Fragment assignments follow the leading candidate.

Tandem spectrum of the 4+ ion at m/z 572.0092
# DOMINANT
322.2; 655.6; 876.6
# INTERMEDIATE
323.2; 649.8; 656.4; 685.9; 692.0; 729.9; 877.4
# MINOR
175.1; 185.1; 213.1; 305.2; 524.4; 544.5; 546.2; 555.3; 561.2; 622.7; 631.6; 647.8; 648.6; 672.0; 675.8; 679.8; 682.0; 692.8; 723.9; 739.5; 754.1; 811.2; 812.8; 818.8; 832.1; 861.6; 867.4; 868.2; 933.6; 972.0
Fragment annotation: 322.2 y2, 692.0 y16(3+), 185.1 a2, 524.4 y4
Peptide: VIMNENYSRPSFWVSDFR and a calcium ion in place of two protons (+37.947 Da), position not fixed by the fragments
Confidence: 0.90
Alternative assignments: n/a
Source protein: Uncharacterized protein (Tb11.01.0500, Q384L5) | Protein positions: 44-61 | Protein's organism: Trypanosoma brucei | Observed mass: 2284.008 Da

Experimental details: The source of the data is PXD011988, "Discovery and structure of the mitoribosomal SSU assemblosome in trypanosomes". The analysed material came from Trypanosoma brucei brucei TREU927. Sample details: strain: TREU927; material: affinity-purified mitoribosomal small subunit assembly intermediate. The proteins had been digested by trypsin. The experiment used LTQ Orbitrap Elite as its mass spectrometer. The fragment scans are low resolution (about ±0.5 m/z).